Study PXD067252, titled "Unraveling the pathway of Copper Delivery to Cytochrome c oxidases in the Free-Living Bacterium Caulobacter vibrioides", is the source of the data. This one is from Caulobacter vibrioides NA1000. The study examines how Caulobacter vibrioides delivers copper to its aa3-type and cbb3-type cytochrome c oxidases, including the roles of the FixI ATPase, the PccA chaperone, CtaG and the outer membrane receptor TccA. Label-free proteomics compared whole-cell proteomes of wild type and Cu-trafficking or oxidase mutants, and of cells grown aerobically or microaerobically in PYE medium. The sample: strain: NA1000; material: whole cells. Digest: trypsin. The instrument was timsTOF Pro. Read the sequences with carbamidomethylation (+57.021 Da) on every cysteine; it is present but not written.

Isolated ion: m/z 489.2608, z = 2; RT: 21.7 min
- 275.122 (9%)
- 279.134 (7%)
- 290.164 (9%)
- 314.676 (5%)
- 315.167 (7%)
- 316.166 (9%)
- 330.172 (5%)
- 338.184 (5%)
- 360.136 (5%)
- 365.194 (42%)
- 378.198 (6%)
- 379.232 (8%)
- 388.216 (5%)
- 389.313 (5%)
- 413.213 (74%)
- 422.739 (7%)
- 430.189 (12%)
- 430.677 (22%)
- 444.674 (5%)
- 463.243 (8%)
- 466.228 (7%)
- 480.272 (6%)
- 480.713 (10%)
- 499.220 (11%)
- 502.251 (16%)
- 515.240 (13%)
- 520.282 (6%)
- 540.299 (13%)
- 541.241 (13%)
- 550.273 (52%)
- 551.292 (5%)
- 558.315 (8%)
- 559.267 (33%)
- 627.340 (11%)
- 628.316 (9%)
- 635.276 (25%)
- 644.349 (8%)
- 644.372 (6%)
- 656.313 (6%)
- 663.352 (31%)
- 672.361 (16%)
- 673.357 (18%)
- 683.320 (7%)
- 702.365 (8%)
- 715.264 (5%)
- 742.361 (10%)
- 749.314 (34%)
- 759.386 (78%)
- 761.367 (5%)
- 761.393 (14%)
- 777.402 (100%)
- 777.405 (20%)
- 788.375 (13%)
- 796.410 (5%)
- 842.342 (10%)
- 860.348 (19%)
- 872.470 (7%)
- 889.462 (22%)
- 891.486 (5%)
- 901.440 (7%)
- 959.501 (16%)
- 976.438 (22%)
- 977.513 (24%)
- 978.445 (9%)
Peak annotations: 413.213 = y4, 550.273 = y5, 663.352 = y6, 777.402 = y7, 315.167 = b3, 702.365 = b6, 759.386 = b7, 872.470 = b8, 742.361 = b7-NH3, 977.513 = prec, 365.194 = internal NLH, 502.251 = internal NLHH
Proposed sequence: SLNLHHGLS
Confidence: near certain
Lower-ranked matches: none
Monoisotopic mass: 976.5090 Da; Mass error: -2.0 ppm; Matched intensity: 44%; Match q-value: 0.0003; Observed mass: 976.507 Da; Residues the ladder does not order: S1-L2